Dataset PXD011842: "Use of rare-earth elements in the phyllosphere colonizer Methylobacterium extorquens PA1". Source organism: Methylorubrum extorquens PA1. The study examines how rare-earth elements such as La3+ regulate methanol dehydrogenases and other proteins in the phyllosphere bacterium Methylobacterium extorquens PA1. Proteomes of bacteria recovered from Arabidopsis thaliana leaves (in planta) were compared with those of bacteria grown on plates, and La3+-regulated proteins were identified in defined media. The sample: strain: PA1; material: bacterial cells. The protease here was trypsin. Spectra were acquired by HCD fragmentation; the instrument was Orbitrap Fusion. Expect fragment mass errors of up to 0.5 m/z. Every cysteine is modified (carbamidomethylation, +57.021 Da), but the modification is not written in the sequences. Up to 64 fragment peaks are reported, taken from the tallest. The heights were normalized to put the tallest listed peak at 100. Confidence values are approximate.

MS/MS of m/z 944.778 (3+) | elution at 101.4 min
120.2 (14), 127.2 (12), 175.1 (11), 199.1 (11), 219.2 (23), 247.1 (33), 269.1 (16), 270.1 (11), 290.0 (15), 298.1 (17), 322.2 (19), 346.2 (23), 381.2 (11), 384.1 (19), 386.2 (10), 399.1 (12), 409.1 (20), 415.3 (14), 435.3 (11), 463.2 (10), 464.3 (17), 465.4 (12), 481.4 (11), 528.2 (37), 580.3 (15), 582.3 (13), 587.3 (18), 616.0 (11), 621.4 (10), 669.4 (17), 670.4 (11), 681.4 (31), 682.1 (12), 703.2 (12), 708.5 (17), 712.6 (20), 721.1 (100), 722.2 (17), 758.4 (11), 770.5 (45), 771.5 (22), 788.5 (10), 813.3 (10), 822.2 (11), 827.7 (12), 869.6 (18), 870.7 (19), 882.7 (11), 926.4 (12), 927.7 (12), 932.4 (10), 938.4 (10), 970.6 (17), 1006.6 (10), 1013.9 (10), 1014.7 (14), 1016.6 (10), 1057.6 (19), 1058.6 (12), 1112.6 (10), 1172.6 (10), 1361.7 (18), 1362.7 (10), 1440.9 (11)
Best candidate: FVVFSPEPAECEPGNDSTVTSFIFR
Est. probability: 0.99
Other possibilities: -
Formula: C128H186N30O41S; Explained intensity: 43%; Bond coverage: 15 of 24; Protein: prephenate dehydratase (TK0001_6182, A0A2N9AZJ7); Neutral mass: 2831.312 Da; Order taken from the database: F1-V2, F4-S5, P6-E7, P8-E12, P13-N15
Fragment assignments: Imm-F 120.2 | y1 175.1 | a2 219.2 | b2 247.1 | y2 322.2 | b3 346.2 | y3 435.3 | b5 580.3 | y4 582.3 | y5 669.4 | y13++ 721.1 | y6 770.5 | y6 isotope 771.5 | b7-H2O 788.5 | y7 869.6 | y8 970.6 | y18++ 1013.9 | y9 1057.6 | y9 isotope 1058.6 | y10 1172.6 | y13 1440.9